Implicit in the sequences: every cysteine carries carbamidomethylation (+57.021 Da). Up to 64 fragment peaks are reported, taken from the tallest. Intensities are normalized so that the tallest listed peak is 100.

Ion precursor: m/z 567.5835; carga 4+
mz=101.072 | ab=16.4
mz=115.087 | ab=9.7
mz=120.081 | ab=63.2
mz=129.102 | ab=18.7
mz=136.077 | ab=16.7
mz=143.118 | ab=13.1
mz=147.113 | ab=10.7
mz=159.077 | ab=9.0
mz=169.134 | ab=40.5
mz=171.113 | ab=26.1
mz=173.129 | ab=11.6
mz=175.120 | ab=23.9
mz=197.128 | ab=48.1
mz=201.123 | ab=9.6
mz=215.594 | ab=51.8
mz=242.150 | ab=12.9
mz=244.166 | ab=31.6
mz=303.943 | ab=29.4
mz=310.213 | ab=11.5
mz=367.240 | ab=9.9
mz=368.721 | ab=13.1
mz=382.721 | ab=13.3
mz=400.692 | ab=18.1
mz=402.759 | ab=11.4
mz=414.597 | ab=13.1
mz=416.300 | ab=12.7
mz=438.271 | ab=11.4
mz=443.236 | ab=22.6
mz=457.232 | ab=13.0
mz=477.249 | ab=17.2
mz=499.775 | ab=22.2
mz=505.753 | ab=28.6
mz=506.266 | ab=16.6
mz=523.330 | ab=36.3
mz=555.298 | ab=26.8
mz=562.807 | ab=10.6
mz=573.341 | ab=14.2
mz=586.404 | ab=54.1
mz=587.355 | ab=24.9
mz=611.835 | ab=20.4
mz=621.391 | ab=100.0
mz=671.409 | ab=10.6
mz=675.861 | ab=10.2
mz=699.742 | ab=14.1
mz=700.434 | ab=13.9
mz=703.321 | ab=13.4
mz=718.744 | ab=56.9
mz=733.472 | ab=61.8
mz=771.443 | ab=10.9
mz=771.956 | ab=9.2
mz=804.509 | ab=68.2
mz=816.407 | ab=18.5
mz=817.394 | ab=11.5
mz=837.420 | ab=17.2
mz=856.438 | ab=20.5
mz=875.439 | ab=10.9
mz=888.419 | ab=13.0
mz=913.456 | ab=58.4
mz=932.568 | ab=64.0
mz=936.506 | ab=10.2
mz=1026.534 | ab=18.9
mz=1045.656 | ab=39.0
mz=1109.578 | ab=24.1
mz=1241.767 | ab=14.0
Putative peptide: IGGATERMPIPVIQAFGILKR
Chance of being right: 0.99
Other candidates: none
Modifications: none
Calculated monoisotopic mass: 2266.2984 Da
Error: +2.9 ppm
Matched intensity: 61%
Protein match: Fumarate hydratase, mitochondrial (Fh, P97807)
Species: Mus musculus
Neutral mass: 2266.305 Da
Stretches of unproven order: G3-M8, P11-V12, G17-I18, L19-K20
Peak identities: imm. Q at 101.072, imm. F at 120.081, a2 at 143.118, internal PV-CO at 169.134, b2 at 171.113, y1 at 175.120, internal PV at 197.128, internal IQ at 242.150, internal IPV at 310.213, y6 2+ at 367.240, y7 2+ at 402.759, y11 3+ at 414.597, y3 at 416.300, internal PVIQ at 438.271, b9 2+ at 457.232, y9 2+ at 523.330, y5 at 586.404, b12 2+ at 611.835, y11 2+ at 621.391, y19 3+ at 699.742, y20 3+ at 718.744, y6 at 733.472, y7 at 804.509, b8 at 816.407, b9 at 913.456, y8 at 932.568, b10 at 1026.534, y9 at 1045.656, y11 at 1241.767

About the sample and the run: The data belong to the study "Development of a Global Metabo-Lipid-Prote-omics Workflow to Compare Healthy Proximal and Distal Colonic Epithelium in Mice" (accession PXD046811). Organism: Mus musculus. Sample details: genotype: wild type; health: healthy. The enzyme used for digestion was trypsin. Fragmentation by HCD; spectra measured on Q Exactive HF-X.